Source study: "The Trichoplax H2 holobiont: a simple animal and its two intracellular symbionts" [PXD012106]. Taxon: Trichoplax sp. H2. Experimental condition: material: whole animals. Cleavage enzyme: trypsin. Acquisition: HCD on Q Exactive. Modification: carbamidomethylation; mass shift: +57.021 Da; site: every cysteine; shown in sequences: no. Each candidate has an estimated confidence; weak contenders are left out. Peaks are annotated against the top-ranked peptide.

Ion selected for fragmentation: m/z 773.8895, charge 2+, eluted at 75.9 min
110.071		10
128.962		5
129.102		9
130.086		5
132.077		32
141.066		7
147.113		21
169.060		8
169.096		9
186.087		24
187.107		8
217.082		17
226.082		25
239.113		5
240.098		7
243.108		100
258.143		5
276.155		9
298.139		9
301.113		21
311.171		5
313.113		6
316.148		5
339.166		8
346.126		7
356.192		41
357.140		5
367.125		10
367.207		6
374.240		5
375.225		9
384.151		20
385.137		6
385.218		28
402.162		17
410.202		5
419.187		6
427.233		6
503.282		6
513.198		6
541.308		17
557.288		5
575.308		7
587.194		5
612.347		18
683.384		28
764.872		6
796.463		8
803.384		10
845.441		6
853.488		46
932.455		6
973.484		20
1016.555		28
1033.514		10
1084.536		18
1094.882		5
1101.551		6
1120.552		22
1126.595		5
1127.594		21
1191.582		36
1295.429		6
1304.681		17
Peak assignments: 129.102 y1-H2O | 130.086 y1-NH3 | 147.113 y1 | 226.082 b2-NH3 | 243.108 b2 | 339.166 b3-NH3 | 356.192 b3 | 374.240 y3 | 410.202 b4-NH3 | 427.233 b4 | 503.282 y4 | 845.441 y7 | 1033.514 y9 | 1120.552 y10 | 1191.582 y11 | 1304.681 y12
Possible sequences: {"NQIASTSVNEEQVK": "99%"}
Modified residues: none
Chemical formula: C63H107N19O26
Calculated monoisotopic mass: 1545.7635 Da
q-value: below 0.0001
Protein: Importin N-terminal domain-containing protein (TRIADDRAFT_32548, B3SB56)
Position in protein: 712-725
Residues whose order the peaks leave open: N1-Q2, T6-S7, V8-E10, Q12-V13